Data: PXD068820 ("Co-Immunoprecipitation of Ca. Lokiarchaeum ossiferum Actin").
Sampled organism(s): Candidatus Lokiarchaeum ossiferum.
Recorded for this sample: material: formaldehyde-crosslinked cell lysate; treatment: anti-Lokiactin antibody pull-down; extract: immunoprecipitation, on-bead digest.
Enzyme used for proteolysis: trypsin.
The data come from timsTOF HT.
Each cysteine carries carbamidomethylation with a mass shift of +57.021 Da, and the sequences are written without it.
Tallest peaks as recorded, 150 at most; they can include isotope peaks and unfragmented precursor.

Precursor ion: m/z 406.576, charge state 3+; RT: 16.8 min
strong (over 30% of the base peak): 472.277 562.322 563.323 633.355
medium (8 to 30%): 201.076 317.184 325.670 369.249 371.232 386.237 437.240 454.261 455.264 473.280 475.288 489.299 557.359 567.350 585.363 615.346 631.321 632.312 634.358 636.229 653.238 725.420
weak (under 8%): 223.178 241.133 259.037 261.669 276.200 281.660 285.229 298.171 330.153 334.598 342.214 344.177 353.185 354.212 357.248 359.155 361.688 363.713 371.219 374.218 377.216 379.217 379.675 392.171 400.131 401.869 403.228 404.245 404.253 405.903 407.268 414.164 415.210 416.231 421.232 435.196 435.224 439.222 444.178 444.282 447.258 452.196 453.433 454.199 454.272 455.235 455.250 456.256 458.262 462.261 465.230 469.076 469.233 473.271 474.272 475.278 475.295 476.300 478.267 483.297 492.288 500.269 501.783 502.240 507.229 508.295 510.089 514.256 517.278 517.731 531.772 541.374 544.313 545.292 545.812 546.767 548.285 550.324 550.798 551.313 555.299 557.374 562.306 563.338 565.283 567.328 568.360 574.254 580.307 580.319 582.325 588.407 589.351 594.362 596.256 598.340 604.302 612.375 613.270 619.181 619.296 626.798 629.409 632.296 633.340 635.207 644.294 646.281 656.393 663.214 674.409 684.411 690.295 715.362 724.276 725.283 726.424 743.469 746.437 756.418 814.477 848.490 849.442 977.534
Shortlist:
- KIETIASAEKK - 99%
PTMs: none; Formula: C53H96N14O18; Monoisotopic mass: 1216.7027 Da; Cleavages seen: 6 of 10; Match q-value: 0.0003; Observed mass: 1216.706 Da; Residues whose order the peaks leave open: K1-E3, E9-K11
Fragment ions: y5^2+ at 281.660 | y6^2+ at 317.184 | ASAE internal at 359.155 | b7-NH3^2+ at 363.713 | b3 at 371.232 | y3-H2O at 386.237 | y3 at 404.253 | a4 at 444.282 | b4-H2O at 454.261 | b4-NH3 at 455.250 | b4-NH3 iso1 at 456.256 | y4-NH3 at 458.262 | b4 at 472.277 | b4 iso1 at 473.280 | y4 at 475.288 | y5-H2O at 544.313 | y5-NH3 at 545.292 | y5 at 562.322 | y5 iso1 at 563.323 | b5-H2O at 567.350 | b5 at 585.363 | y6-H2O at 615.346 | y6 at 633.355 | y6 iso1 at 634.358 | b6 at 656.393 | b7-H2O at 725.420 | b7-H2O iso1 at 726.424 | y7 at 746.437 | b8 at 814.477